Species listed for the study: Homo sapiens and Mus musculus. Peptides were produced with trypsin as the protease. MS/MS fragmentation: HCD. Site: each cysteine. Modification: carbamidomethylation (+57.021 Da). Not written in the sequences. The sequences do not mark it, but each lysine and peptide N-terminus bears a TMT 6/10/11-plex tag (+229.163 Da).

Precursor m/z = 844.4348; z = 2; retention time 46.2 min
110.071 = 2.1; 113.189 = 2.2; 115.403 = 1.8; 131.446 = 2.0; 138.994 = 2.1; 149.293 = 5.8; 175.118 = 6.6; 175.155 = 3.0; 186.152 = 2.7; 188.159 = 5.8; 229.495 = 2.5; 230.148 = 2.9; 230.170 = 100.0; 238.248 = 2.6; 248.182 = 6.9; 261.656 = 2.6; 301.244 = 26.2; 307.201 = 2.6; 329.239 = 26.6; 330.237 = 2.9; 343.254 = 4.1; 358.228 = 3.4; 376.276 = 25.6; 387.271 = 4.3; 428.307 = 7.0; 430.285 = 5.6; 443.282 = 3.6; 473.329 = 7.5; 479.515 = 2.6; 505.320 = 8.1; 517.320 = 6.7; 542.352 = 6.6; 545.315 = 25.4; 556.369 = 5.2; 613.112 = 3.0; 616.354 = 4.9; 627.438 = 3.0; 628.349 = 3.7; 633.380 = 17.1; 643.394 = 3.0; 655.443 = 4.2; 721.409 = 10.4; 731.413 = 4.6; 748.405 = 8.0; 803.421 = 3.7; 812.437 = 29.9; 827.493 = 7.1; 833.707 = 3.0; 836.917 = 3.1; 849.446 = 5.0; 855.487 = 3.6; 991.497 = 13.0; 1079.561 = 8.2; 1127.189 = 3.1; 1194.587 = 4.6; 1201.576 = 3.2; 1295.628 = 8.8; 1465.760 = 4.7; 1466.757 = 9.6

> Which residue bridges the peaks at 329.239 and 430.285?
The match is threonine (T): gap 101.046, residue mass 101.048.

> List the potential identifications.
1) VTDM[+15.9949]FTDQEK (very strong)

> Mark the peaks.
230.170 is cleaved tag; 301.244 is a1; 329.239 is b1; 376.276 is y1; 430.285 is b2; 505.320 is y2; 517.320 is a3; 545.315 is b3; 616.354 is y3-NH3; 628.349 is b4-CH4SO; 633.380 is y3; 748.405 is y4; 812.437 is precursor-CH4SO 2+; 849.446 is y5; 991.497 is b7-CH4SO; 1079.561 is y7-CH4SO; 1194.587 is y8-CH4SO; 1295.628 is y9-CH4SO

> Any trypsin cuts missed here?
Zero.

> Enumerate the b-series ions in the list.
b1, b2 and b3.

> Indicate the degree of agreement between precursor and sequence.
Calculated m/z 844.4343 implies an error of +0.6 ppm.